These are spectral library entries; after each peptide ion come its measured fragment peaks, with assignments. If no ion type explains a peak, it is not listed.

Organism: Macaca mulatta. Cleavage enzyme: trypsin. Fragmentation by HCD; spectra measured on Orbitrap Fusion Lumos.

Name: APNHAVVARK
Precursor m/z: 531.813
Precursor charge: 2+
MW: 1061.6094
peak	m/z	abundance	Annotation
1	643.429	999	y6
2	523.303	781	p-NH3^2
3	496.295	693	y9^2
4	390.747	660	y7^2
5	572.390	589	y5
6	780.487	495	y7
7	894.528	487	y8
8	447.770	355	y8^2
9	491.237	325	b5
10	522.808	300	p-H2O^2
11	473.324	282	y4
12	487.780	231	y9-NH3^2
13	420.200	230	b4
14	392.207	228	a4
15	439.259	224	y8-NH3^2
16	141.103	181	a2
17	265.130	135	b3-H2O
18	283.139	130	b3
19	169.098	102	b2
Assignment confidence: very high

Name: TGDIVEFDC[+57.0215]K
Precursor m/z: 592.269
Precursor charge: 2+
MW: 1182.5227
peak	m/z	abundance	Annotation
1	274.104	999	b3
2	797.351	823	y6
3	698.283	514	y5
4	307.144	410	y2
5	569.240	270	y4
6	359.193	255	a4
7	910.435	212	y7
8	1025.461	188	y8
9	159.076	180	b2
10	422.171	169	y3
11	201.123	161	int DI-CO
12	387.188	160	b4
13	1082.482	129	y9
14	131.081	95	a2
15	680.271	89	y5-H2O
16	229.118	86	int DI
17	129.102	51	y1-H2O
18	256.093	48	b3-H2O
19	147.113	46	y1
20	486.258	42	b5
21	458.262	38	a5
22	213.160	30	int IV
23	369.178	27	b4-H2O
24	289.132	25	y2-H2O
25	286.140	24	int GDI
26	551.229	23	y4-H2O
27	276.066	22	int DC[+57.0215]
28	185.165	20	int IV-CO
29	290.117	19	y2-NH3
30	120.081	18	F immonium
31	404.161	17	y3-H2O
32	130.086	15	y1-NH3
33	468.248	14	b5-H2O
34	133.043	13	C(cam) immonium
35	328.188	13	int DIV
36	491.214	12	int VEFD
37	392.145	11	int EFD
Assignment confidence: very high

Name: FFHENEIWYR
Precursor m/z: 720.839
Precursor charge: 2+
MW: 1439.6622
peak	m/z	abundance	Annotation
1	573.772	999	y8^2
2	1009.476	883	y7
3	880.434	557	y6
4	1146.534	390	y8
5	432.205	298	b3
6	267.150	186	a2
7	524.263	171	y3
8	647.307	163	y9^2
9	637.347	158	y4
10	267.110	158	int HE
11	175.119	128	y1
12	285.135	110	int FH
13	414.190	107	b3-H2O
14	766.391	98	y5
15	338.184	72	y2
16	561.248	71	b4
17	992.467	67	y7-H2O iso1
18	239.114	65	int HE-CO
19	804.334	59	b6
20	712.333	57	p-NH3^2
21	991.467	55	y7-H2O
22	321.156	51	y2-NH3
23	565.263	50	y8-NH3^2
24	507.236	47	y3-NH3
25	249.098	46	int HE-H2O
26	136.076	46	Y immonium
27	917.414	43	b7
28	711.840	37	p-H2O^2
29	295.144	34	b2
30	510.193	33	int HENE
31	1293.603	32	y9
32	675.288	30	b5
33	863.415	27	y6-NH3
34	564.770	27	y8-H2O^2
35	748.375	27	y5-H2O
36	159.091	26	W immonium
37	533.251	25	a4
38	1129.506	24	y8-NH3
39	363.142	21	int HEN-H2O
40	638.797	20	y9-NH3^2
41	787.309	19	b6-NH3
42	658.264	19	b5-NH3
43	381.152	18	int HEN
44	776.339	17	a6
45	257.141	14	int FH-CO
46	158.092	12	y1-NH3
Assignment confidence: very high